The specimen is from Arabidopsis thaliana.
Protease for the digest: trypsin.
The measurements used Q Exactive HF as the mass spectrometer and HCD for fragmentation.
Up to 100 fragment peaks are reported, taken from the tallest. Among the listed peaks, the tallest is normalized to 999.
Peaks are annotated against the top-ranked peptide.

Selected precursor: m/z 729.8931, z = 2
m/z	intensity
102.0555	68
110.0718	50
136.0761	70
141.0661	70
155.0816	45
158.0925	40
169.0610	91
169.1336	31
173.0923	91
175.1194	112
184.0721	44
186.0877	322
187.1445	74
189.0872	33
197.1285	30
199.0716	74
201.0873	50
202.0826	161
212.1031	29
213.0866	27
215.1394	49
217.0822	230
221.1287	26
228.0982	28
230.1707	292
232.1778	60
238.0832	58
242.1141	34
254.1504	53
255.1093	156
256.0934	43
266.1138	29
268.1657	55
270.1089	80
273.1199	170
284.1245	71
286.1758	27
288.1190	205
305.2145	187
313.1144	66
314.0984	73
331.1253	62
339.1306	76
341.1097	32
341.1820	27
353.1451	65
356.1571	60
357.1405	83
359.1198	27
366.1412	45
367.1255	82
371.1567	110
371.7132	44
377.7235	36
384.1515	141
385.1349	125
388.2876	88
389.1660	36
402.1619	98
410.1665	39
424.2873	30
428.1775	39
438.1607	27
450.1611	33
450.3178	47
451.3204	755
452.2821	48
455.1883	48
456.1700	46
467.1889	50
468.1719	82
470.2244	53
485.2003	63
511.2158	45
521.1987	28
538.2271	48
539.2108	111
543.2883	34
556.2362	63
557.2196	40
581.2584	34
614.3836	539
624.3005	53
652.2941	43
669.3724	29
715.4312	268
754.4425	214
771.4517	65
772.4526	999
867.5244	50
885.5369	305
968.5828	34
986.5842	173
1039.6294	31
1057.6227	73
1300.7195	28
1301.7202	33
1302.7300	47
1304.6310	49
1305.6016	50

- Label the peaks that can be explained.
  451.3204  y1 +K(tmtpro)
614.3836  y2 +Y
715.4312  y3 +T
772.4526  y4 +G
885.5369  y5 +L
986.5842  y6 +T
1057.6227  y7 +A
186.0877  b2 +AN
273.1199  b3 +S
402.1619  b4 +E
754.4425  y4-H2O
867.5244  y5-H2O
968.5828  y6-H2O
169.0610  b2-NH3
255.1093  b3-H2O
256.0934  b3-NH3
384.1515  b4-H2O
385.1349  b4-NH3
455.1883  b5-H2O
456.1700  b5-NH3
556.2362  b6-H2O
557.2196  b6-NH3
158.0925  a2
155.0816  internal AT-H2O
173.0923  internal AT
184.0721  internal NS-H2O
187.1445  internal TL-CO
189.0872  internal SE-CO
197.1285  internal TL-H2O
199.0716  internal SE-H2O
201.0873  internal EA
202.0826  internal NS
215.1394  internal TL
217.0822  internal SE
268.1657  internal ATL-H2O
270.1089  internal SEA-H2O
286.1758  internal ATL
288.1190  internal SEA
313.1144  internal NSE-H2O
331.1253  internal NSE
389.1660  internal SEAT
102.0555  imm. E
136.0761  imm. Y
305.2145  whole tag

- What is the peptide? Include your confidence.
  ANSEATLGTYK(tmtpro) (very high, 99%)